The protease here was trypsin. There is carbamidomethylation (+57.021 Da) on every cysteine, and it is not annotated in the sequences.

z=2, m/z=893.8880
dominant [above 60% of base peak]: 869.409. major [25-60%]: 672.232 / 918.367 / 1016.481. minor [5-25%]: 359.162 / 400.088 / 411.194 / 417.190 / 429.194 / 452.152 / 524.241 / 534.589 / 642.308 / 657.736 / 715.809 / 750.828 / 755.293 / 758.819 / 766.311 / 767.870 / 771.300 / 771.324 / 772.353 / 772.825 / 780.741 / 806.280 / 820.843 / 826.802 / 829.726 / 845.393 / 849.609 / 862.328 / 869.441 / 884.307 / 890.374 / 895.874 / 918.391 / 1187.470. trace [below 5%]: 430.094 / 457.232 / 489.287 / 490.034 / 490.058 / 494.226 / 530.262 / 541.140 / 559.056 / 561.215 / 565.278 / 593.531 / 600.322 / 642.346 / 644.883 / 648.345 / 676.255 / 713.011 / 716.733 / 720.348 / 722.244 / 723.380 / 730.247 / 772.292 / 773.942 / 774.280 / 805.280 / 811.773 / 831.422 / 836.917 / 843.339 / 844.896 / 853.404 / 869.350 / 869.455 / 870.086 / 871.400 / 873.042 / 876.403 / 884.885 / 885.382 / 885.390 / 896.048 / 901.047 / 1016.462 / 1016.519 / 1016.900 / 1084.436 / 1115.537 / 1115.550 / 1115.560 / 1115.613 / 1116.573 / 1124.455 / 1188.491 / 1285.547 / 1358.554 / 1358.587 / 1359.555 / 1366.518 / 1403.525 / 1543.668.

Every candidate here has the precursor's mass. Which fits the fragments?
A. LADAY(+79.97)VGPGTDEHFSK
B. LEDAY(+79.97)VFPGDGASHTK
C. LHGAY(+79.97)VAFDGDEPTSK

Final answer: B, LEDAY(+79.97)VFPGDGASHTK. Compare the matched b and y ions: 1 for A, 13 for B and 1 for C.

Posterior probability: 0.99
Assigned peaks: [(411.194, "b4-H2O"), (429.194, "b4"), (561.215, "internal AY(+79.97)VF"), (600.322, "y6"), (672.232, "b5"), (771.300, "b6"), (772.353, "y8"), (772.825, "y14 2+"), (820.843, "b15 2+"), (844.896, "parent-H3PO4 2+"), (845.393, "parent-H3PO4 2+ isotope"), (869.409, "y9"), (884.885, "parent-H2O 2+"), (885.382, "parent-NH3 2+"), (885.390, "parent-H2O 2+ isotope"), (890.374, "a7"), (918.367, "b7"), (1016.481, "y10"), (1115.550, "y11"), (1187.470, "b10"), (1358.587, "y12")]